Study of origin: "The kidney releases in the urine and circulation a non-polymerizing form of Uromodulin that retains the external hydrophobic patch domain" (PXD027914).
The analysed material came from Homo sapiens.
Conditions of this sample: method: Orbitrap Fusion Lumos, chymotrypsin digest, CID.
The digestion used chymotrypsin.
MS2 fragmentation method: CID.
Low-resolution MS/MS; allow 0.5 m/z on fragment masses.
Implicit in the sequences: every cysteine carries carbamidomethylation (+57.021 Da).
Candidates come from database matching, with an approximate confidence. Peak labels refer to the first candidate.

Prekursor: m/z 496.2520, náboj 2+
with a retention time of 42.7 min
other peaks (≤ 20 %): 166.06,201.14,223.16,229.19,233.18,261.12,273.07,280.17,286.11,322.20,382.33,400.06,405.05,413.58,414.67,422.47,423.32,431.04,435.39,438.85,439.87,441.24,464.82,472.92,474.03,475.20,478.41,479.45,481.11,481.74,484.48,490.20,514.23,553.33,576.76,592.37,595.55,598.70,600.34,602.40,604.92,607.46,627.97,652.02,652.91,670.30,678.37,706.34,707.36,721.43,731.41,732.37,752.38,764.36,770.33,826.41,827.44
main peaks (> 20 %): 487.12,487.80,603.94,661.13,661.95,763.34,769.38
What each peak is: y1+ (166.06) | a2+ (201.14) | y2+ (223.16) | b2+ (229.19) | b3+ (286.11) | y3+ (322.20) | y7++ (382.33) | y4+ (478.41) | y4+ 13C (479.45) | p-H2O++ (487.12) | b5+ (514.23) | y5+ (592.37) | b6+ (670.30) | y6+ (706.34) | y6+ 13C (707.36) | b7-NH3+ (752.38) | y7+ (763.34) | y7+ 13C (764.36) | b7+ (769.38) | b7+ 13C (770.33) | b8+ (826.41) | b8+ 13C (827.44)
Sequence: DLGNNRVGF
Certainty: 99%
Lower-ranked matches: none in contention
Modifications: none
Calculated mass: 990.4883 Da
Precursor mass error: +1.2 ppm
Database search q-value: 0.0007
Source protein: Gastricsin (PGC, P20142)
Position in protein: 376-384
Organism: Homo sapiens
Observed mass: 990.489 Da
Stretches of unproven order: D1-L2